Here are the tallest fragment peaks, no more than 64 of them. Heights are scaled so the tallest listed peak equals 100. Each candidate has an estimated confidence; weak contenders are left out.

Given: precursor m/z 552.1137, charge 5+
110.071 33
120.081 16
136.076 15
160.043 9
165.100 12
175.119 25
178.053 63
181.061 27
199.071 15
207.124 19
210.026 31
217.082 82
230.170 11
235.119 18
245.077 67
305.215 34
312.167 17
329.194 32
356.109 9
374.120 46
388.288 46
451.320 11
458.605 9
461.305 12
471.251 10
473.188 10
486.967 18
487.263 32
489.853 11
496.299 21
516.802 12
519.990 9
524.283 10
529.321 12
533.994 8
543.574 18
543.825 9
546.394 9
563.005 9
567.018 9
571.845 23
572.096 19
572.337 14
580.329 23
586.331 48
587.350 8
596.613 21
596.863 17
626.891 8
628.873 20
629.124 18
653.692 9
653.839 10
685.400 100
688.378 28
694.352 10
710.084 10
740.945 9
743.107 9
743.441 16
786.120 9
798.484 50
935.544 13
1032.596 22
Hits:
  DEEVLK[TMTpro]K[TMTpro]NC[Carbamidomethyl]PHIVVGTPGR (prob. 99%)
Calculated mass: 2755.5300 Da; Precursor mass error: +0.8 ppm; Bonds covered: 13 of 18; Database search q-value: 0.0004; Protein: Spliceosome RNA helicase Ddx39b (Ddx39b, Q9Z1N5); Position in protein: 157-175; Observed mass: 2755.532 Da; Order taken from the database: D1-E2, L5-K6, N8-C9, G15-T16, P17-G18
Ion assignments: y1+ at 175.119; y3+ at 329.194; y3++ at 165.100; y5+ at 487.263; y6+ at 586.331; y7+ at 685.400; y8+ at 798.484; y9+ at 935.544; y10+ at 1032.596; y10++ at 516.802; y12++ at 653.839; y13+++ at 580.329; b2+ at 245.077; b3+ at 374.120; b4+ at 473.188; b11+++ at 653.692; y3-NH3+ at 312.167; b3-H2O+ at 356.109; a2+ at 217.082; int. PH-CO at 207.124; int. PH at 235.119; int. LK[TMTpro] at 546.394; imm(H) at 110.071; cleaved tag at 305.215

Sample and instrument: Species in the dataset: Acyrthosiphon pisum and Mus musculus. Proteolytic enzyme: trypsin. Which fragmentation method? HCD.